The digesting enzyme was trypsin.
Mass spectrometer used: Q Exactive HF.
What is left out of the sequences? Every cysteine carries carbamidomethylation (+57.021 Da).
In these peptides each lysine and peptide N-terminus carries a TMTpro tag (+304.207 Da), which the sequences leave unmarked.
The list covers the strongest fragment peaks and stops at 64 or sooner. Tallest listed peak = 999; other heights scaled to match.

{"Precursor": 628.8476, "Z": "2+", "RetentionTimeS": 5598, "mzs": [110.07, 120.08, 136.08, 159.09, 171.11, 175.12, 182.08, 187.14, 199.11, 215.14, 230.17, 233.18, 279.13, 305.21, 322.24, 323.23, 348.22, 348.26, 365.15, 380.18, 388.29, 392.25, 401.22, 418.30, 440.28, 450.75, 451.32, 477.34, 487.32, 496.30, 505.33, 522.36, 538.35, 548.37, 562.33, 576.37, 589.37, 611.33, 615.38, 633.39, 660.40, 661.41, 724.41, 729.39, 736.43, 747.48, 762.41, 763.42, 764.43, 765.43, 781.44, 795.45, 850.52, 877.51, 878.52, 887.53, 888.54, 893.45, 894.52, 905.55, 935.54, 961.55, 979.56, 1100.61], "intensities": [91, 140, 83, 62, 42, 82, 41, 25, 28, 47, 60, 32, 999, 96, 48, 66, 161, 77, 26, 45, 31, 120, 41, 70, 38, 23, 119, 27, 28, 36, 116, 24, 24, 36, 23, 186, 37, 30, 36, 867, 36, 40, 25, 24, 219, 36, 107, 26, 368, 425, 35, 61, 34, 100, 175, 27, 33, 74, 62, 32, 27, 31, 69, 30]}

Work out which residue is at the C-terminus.
Y, that is, tyrosine.

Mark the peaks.
182.08 [y1 +Y], 279.13 [y2 +P], 380.18 [y3 +T], 392.25 [b1 +S], 505.33 [b2 +L], 576.37 [b3 +A], 633.39 [b4 +G], 764.43 [b5 +M], 877.51 [b6 +L], 487.32 [b2-18], 615.38 [b4-18], 477.34 [a2], 548.37 [a3], 736.43 [a5], 171.11 [internal TP-28], 187.14 [internal LT-28], 199.11 [internal TP], 215.14 [internal LT], 136.08 [imm Y], 305.21 [tag ion]

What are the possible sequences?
{"SLAGMLTPY": "almost certain"}

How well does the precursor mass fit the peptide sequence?
Theory gives m/z 628.8476; the error is then 0.0 ppm.

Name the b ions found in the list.
b1, b2, b3, b4, b5 and b6.

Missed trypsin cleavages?
The peptide contains none.

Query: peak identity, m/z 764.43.
m/z 764.43 is labelled b5, which refers to the first 5 residues (SLAGM), charge 1+.